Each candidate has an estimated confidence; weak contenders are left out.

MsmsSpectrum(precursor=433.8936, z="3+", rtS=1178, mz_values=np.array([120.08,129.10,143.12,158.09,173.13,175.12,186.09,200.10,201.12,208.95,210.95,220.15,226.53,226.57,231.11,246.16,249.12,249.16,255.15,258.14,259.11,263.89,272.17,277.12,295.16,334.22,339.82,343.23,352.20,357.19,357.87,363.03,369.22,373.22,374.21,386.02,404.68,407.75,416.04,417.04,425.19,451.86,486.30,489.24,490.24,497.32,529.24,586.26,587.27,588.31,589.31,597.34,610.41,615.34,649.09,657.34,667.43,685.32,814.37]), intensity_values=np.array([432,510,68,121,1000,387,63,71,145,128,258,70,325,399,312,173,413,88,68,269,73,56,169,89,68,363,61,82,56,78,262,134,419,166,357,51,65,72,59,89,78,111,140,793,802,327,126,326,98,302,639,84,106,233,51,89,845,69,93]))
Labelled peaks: 175.12 [y1 +R], 272.17 [y2 +P], 373.22 [y3 +T], 486.30 [y4 +I], 615.34 [y5 +E], 529.24 [b5], 586.26 [b6 +G], 685.32 [b7 +V], 814.37 [b8 +E], 158.09 [y1-NH3], 255.15 [y2-NH3], 597.34 [y5-H2O], 657.34 [a7]
What it could be:
1. ARGEDGVEITPR - 90%
Elemental formula: C53H90N18O20 | Calculated mass: 1298.6579 Da | Backbone bonds with an ion: 7 of 11 | Order taken from the database: A1-D5
Apparently also in the isolation window: SIGIKPPR, charge 2, m/z 434.27; its peaks: 201.12 [b2], 258.14 [b3], 369.22 [y3], 497.32 [y4], 667.43 [y6]

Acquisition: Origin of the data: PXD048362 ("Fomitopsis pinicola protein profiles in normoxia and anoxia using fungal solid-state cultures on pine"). This sample is of Fomitopsis pinicola origin. Enzyme: trypsin. Tandem mass spectra were obtained on Orbitrap Exploris 480.